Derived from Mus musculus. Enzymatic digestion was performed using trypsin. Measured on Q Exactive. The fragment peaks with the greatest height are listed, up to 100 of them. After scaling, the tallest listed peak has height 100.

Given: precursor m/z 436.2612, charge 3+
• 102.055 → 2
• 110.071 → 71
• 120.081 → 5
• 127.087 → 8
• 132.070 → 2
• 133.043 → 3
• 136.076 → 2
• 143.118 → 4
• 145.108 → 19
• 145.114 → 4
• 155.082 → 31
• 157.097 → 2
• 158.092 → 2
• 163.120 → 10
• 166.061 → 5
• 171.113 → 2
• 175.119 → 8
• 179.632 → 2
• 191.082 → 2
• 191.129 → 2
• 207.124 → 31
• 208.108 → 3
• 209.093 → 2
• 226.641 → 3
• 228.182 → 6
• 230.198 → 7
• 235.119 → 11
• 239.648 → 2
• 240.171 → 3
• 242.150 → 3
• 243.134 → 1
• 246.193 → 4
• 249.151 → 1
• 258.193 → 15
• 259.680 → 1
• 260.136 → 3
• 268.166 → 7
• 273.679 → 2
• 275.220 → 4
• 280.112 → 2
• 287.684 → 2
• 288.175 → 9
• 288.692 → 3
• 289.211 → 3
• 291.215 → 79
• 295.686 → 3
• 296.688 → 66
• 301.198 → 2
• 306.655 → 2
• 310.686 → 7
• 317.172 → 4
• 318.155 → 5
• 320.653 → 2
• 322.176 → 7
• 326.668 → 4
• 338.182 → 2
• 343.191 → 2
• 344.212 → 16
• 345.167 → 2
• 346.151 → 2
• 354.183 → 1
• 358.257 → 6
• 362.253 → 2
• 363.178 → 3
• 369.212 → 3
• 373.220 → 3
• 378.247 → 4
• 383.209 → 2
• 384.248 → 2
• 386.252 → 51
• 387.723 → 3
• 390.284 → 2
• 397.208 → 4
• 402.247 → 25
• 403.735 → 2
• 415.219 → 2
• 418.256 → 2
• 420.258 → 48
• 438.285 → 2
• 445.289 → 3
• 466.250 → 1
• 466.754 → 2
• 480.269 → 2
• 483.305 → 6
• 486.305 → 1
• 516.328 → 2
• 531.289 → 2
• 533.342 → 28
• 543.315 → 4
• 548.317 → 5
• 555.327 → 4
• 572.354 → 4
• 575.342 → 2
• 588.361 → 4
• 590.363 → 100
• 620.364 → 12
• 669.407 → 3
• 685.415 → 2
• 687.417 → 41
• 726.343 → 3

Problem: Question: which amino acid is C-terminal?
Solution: Residue: lysine (K).

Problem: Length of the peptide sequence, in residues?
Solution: Residue count: 9.

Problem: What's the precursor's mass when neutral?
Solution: Subtract 1.00728 from the m/z and multiply the result by 3: 1305.762 Da.

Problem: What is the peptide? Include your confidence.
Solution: (itraq4)-LQPHPGLEK(itraq4), probability 0.99

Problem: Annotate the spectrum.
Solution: 590.363 is y4 | 291.215 is y1 | 110.071 is imm(H) | 386.252 is b2 | 420.258 is y2 | 687.417 is y5 | 155.082 is int. PG | 207.124 is int. PH-CO | 533.342 is y3 | 402.247 is y2-H2O | 145.108 is intact tag | 344.212 is y5^2 | 258.193 is b1 | 620.364 is b4 | 235.119 is int. PH | 127.087 is int. PG-CO | 268.166 is int. PGL | 310.686 is b4^2 | 230.198 is a1 | 358.257 is a2 | 483.305 is b3 | 143.118 is int. GL-CO | 572.354 is y4-H2O | 397.208 is int. PGLE | 387.723 is b6^2 | 363.178 is int. QPH | 295.686 is y4^2 | 669.407 is y5-H2O | 171.113 is int. GL | 102.055 is imm(E) | 403.735 is y6-H2O^2 | 243.134 is int. LE

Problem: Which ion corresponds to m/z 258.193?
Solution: The signal at m/z 258.193 is annotated b1: the first residue (L), charge 1+.

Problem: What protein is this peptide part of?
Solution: Malectin (Mlec, Q6ZQI3), residues 220 to 228.

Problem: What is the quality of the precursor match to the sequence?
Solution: The theoretical m/z is 436.2622, which gives an error of -2.4 ppm.